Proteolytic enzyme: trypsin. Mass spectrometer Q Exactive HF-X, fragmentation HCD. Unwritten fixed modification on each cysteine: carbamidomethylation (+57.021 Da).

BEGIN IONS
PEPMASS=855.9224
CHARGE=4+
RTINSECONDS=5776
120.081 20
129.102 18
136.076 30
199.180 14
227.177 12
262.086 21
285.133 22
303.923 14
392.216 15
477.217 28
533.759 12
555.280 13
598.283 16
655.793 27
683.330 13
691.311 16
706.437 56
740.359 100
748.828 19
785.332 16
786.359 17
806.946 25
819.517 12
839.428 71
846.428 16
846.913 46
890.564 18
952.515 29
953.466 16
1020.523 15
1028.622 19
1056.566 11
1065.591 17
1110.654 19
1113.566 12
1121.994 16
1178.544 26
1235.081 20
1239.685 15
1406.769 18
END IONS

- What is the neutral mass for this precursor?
  3419.660 Da, the result of (m/z minus 1.00728) times 4.

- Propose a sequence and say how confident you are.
  FHEFHSPALEDADFENKPMILLVGQYSTGK (prob. 0.99)

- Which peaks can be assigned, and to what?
  y7 at 740.359, y8 at 839.428, imm(Y) at 136.076, y9 at 952.515, b8^2 at 477.217, b11^2 at 655.793, b20^2 at 1178.544, b2 at 285.133, b21^2 at 1235.081, imm(F) at 120.081, b13^2 at 748.828, y1-H2O at 129.102, y13 at 1406.769, y10 at 1065.591, b12^2 at 691.311, b6 at 785.332, b10^2 at 598.283, b19^2 at 1121.994, y18^2 at 1020.523, y4 at 392.216, int(IL-CO) at 199.180, y5 at 555.280, y6 at 683.330, int(IL) at 227.177, b9^2 at 533.759, y20^2 at 1113.566